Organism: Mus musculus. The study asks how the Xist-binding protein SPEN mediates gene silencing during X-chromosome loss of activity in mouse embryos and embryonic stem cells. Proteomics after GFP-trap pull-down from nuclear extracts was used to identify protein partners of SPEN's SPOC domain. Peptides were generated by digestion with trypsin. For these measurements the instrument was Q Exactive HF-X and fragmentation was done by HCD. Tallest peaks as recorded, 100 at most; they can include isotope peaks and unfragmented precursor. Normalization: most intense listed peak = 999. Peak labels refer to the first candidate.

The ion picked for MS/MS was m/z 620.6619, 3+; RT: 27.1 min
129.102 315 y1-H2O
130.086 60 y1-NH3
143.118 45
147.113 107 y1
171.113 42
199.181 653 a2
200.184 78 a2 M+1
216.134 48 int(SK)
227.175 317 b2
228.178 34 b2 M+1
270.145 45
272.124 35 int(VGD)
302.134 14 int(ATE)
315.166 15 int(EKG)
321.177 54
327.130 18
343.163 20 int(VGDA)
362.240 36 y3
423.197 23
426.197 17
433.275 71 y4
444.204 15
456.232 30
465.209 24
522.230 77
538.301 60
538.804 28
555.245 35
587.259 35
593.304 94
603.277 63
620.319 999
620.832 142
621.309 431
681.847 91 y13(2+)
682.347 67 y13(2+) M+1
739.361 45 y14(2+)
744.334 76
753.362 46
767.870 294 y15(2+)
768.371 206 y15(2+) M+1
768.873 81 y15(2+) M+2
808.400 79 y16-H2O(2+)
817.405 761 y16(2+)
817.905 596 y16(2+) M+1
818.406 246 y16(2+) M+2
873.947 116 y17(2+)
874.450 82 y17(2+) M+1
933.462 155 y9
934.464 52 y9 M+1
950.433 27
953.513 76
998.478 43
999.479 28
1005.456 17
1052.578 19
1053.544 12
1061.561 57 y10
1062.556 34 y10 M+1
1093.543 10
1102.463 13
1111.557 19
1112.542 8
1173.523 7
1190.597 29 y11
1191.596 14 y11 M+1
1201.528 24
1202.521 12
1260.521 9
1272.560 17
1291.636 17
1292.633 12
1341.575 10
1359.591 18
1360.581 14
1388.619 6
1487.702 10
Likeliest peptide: IIVGDATEKGEAQDASKK, probability 0.99
Modifications: none | Monoisotopic mass: 1858.9636 Da | Intensity explained: 63% | Bond coverage: 11 of 17 | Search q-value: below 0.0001 | From protein: Splicing factor 45 (Rbm17, Q8JZX4) | Neutral mass: 1858.964 Da | Residues the ladder does not order: A6-T7, G10-D14, S16-K17